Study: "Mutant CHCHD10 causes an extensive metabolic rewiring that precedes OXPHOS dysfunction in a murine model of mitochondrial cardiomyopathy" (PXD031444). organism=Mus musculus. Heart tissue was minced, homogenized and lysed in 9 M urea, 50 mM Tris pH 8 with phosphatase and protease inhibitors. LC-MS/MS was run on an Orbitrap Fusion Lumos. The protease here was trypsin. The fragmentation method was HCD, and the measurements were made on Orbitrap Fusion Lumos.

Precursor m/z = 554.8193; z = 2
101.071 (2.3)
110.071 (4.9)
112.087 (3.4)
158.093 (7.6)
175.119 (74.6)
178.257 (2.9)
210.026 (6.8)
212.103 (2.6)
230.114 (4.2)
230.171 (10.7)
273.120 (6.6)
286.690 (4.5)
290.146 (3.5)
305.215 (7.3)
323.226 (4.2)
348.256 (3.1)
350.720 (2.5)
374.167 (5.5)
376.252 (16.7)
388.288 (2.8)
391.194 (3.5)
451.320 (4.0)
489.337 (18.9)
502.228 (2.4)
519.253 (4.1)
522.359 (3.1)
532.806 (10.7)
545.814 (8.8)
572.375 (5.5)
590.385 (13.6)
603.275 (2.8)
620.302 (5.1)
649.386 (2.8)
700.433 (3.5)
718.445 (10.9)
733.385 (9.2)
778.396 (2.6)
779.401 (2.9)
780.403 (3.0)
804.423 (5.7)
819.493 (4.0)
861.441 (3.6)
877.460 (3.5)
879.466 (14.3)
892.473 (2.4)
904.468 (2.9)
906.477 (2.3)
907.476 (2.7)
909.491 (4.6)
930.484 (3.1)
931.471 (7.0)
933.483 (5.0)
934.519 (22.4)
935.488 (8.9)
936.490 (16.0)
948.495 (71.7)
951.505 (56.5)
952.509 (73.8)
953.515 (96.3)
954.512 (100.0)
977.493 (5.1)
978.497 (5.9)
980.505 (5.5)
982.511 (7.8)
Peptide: (+304.21)-ALTQTDR - 99%
Mods: a TMTpro tag on the N-terminus | Molecular formula: C40[13C]7H82N12[15N]2O16 | Calculated mass: 1107.6209 Da | Error: +2.9 ppm | Intensity explained: 30% | Bond coverage: 6 of 6 | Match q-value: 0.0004 | Organism: Mus musculus | Precursor neutral mass: 1107.624 Da | Residues the ladder does not order: none
Peak annotations: Imm-Q at 101.071, Imm-R-NH3 at 112.087, y1-NH3 at 158.093, y1 at 175.119, y2-NH3 at 273.120, y2 at 290.146, cleaved tag at 305.215, a1 at 348.256, y3-NH3 at 374.167, b1 at 376.252, y3 at 391.194, b2 at 489.337, y4-NH3 at 502.228, y4 at 519.253, parent-H2O(2+) at 545.814, b3-H2O at 572.375, b3 at 590.385, y5-NH3 at 603.275, y5 at 620.302, b4-H2O at 700.433, b4 at 718.445, y6 at 733.385, b5 at 819.493, b6 at 934.519